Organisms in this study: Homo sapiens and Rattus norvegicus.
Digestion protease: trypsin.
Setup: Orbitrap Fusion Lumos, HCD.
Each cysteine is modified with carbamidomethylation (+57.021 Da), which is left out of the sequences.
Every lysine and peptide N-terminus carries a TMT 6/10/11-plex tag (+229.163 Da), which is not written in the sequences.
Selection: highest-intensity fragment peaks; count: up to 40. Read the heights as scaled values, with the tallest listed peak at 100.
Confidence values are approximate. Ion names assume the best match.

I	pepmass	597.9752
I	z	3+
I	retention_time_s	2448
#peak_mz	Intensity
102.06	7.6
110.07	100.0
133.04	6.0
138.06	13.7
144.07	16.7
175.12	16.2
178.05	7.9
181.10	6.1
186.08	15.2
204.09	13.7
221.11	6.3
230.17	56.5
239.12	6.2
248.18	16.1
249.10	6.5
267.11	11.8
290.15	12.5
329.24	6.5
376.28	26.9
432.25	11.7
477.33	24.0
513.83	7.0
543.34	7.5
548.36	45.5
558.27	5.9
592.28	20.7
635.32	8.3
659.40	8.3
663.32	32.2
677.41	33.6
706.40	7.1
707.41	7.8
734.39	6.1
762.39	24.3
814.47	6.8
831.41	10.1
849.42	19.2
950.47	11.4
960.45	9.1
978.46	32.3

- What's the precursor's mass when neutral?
  It comes to 1790.904 Da, via (m/z − 1.00728) × 3.

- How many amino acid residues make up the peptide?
  Peptide length = 11 residues.

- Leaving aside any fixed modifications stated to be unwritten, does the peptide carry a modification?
  Yes, the peptide is modified: oxidation on W1.

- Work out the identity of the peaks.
  376.28 [y1] | 477.33 [y2] | 548.36 [y3] | 677.41 [y4] | 814.47 [y5] | 432.25 [b1] | 592.28 [b2] | 663.32 [b3] | 762.39 [b4] | 849.42 [b5] | 978.46 [b6] | 558.27 [b7 2+] | 659.40 [y4-H2O] | 831.41 [b5-H2O] | 960.45 [b6-H2O] | 635.32 [a3] | 734.39 [a4] | 950.47 [a6] | 239.12 [internal EH-CO] | 249.10 [internal EH-H2O] | 267.11 [internal EH] | 102.06 [immonium E] | 110.07 [immonium H] | 133.04 [immonium C(cam)] | 230.17 [intact tag]

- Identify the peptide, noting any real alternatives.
  - W[+15.9949]CAVSEHEATK | 90%

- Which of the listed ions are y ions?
  y1, y2, y3, y4 and y5.

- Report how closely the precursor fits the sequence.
  Calc. m/z 597.9748, error +0.6 ppm.